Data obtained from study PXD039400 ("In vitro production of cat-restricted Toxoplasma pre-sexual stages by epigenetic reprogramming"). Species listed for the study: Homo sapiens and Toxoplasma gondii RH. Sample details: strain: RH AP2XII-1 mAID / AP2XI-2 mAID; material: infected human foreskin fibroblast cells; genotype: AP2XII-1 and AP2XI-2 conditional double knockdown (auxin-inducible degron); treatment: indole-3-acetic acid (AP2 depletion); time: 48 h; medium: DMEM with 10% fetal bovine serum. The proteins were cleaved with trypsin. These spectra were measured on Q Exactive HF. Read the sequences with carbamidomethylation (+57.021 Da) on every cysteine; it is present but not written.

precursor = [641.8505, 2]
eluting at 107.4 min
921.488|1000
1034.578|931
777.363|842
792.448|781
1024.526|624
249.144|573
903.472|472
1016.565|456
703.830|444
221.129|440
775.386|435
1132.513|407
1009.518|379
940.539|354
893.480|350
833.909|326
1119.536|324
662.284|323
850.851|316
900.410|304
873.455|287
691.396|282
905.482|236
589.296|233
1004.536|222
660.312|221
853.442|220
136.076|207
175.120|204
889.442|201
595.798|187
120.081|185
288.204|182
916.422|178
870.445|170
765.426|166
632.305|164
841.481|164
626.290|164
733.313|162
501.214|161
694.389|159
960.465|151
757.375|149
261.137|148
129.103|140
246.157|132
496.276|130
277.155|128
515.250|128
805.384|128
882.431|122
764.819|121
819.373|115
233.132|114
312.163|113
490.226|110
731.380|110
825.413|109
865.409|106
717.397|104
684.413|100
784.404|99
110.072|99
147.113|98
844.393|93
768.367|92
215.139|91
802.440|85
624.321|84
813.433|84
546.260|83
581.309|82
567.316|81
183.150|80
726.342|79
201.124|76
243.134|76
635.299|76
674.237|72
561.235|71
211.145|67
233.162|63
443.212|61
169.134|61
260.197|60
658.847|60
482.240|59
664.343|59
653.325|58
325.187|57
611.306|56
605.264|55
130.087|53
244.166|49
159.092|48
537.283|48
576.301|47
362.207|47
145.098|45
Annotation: {"y1 +K": 147.113, "y2 +I": 260.197, "y7": 691.396, "y8 +T": 792.448, "y9 +E": 921.488, "y10 +L": 1034.578, "b3 +TFL": 362.207, "y1-H2O": 129.103, "y1-NH3": 130.087, "y9-H2O": 903.472, "y10-H2O": 1016.565, "b8-H2O": 805.384, "a2": 221.129, "imm. F": 120.081}
Best match: TFLETGSSSLIK
Estimated probability: 0.99
Competing matches: none
Monoisotopic mass: 1281.6816 Da
Precursor error: +3.8 ppm
Matched intensity: 26%
Cleavages seen: 6 of 11
Protein match: Uncharacterized protein (BN1205_062110, V4YRJ7)
Observed mass: 1281.686 Da
Order taken from the database: T1-F2, G6-L10